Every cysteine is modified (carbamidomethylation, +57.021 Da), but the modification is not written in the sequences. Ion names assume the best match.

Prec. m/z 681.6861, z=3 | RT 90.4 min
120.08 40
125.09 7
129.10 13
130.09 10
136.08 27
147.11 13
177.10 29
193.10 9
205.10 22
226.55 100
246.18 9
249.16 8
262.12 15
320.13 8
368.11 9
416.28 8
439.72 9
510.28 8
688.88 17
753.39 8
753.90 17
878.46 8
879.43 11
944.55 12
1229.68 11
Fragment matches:
147.11  y1
246.18  y2
416.28  y4
944.55  y9
1229.68  y12
688.88  y13++
753.39  y14++
205.10  b2
262.12  b3
129.10  y1-H2O
130.09  y1-NH3
177.10  a2
120.08  imm(F)
136.08  imm(Y)
Interpretation: GFGYIEFGDLDGLKDGLVK
Probability correct: 99%
Molecular formula: C95H143N21O29
Error: +0.2 ppm
Share of listed intensity explained: 55%
Bonds covered: 9 of 18
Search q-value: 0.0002
Stretches of unproven order: G1-F2, Y4-I5, G8-L10, D11-D15, G16-L17

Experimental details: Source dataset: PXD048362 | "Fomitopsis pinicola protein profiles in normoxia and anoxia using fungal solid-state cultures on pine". The sample was prepared from Fomitopsis pinicola. Enzyme used for proteolysis: trypsin. The peptides were measured on Orbitrap Exploris 480.